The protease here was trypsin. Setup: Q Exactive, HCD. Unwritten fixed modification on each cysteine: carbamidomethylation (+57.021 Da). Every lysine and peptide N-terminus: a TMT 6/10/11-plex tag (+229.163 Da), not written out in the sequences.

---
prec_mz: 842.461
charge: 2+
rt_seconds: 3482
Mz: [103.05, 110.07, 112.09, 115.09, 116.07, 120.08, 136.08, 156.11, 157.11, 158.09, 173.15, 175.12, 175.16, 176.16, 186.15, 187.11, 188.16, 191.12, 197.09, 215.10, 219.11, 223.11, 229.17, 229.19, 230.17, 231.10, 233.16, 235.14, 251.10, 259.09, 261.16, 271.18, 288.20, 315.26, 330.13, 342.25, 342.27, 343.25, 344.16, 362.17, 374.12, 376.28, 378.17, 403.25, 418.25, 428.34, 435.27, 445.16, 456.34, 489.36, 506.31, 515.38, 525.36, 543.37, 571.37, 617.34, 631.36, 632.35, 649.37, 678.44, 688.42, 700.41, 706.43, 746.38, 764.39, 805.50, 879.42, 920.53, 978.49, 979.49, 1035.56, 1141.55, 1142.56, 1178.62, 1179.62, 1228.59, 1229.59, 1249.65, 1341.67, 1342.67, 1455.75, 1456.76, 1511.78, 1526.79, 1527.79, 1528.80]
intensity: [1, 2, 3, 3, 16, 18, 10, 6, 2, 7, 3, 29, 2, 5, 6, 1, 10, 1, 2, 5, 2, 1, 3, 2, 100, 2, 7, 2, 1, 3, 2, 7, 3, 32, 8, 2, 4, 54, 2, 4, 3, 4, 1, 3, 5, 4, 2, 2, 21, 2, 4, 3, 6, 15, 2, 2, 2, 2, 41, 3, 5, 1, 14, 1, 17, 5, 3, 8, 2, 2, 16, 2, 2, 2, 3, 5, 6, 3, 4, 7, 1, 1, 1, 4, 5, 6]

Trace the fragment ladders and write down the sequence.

The precursor appears at m/z 842.461 with charge 2+; its neutral mass is 1682.907 Da.

Start at 19.018 (water plus a proton) and follow the y series from the C-terminus:
y1 175.12: +156.10 = R
y2 288.20: +113.08 = L/I
y3 435.27: +147.07 = F
y4 506.31: +71.04 = A
y5 649.37: +143.06 = E(+14.02)
y6 764.39: +115.02 = D
y7 879.42: +115.03 = D
y8 978.49: +99.07 = V
y9 1141.55: +163.06 = Y
y10 1228.59: +87.04 = S
y11 1341.67: +113.08 = L/I
From the last y ion to the intact peptide (MH+): 342.24 = L/I with the terminal +229.16

b series | from N-terminus | start H+ (1.007):
b1 343.25: +342.24 = L/I with the terminal +229.16
b2 456.34: +113.09 = L/I
b3 543.37: +87.03 = S
b4 706.43: +163.06 = Y
b5 805.50: +99.07 = V
b6 920.53: +115.03 = D
b7 1035.56: +115.03 = D
b8 1178.62: +143.06 = E(+14.02)
b9 1249.65: +71.03 = A
Remainder from the last b ion to MH+ minus water: 416.25 = a gap (residues unknown)

The matched peptide reads LLSYVDDE(me)AFIR and has a calculated mass of 1682.908 Da. Caveat: nothing in these steps tells L from I.

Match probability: 90%
Matched peaks: whole tag at 230.17; b1 at 343.25; y5 at 649.37; a1 at 315.26; y1 at 175.12; b2 at 456.34; F immonium at 120.08; y6 at 764.39; b7 at 1035.56; b3 at 543.37; b4 at 706.43; Y immonium at 136.08; internal VDD at 330.13; b6 at 920.53; internal FI-CO at 233.16; y2-NH3 at 271.18; y1-NH3 at 158.09; y11 iso1 at 1342.67; y10 iso1 at 1229.59; b3-H2O at 525.36; y3-NH3 at 418.25; b4-H2O at 688.42; internal VD at 215.10; b5 at 805.50; y10 at 1228.59; a2 at 428.34; y11 at 1341.67; internal E(me)AF at 362.17; y4 at 506.31; R-NH3 immonium at 112.09; internal DE(me) at 259.09; y2 at 288.20; a4 at 678.44; y7 at 879.42; a3 at 515.38; b9 at 1249.65; b8 iso1 at 1179.62; internal DDE(me) at 374.12; b8 at 1178.62; internal DDE(me)A at 445.16; y9 iso1 at 1142.56; y5-H2O at 631.36; y3 at 435.27; internal E(me)AF-H2O at 344.16; internal FI at 261.16; y8 at 978.49; y9 at 1141.55; internal DE(me)-CO at 231.10; y1-H2O at 157.11; internal AF at 219.11; internal SY-CO at 223.11; internal VD-CO at 187.11; internal AF-CO at 191.12; y6-H2O at 746.38; internal SY at 251.10; internal YVD at 378.17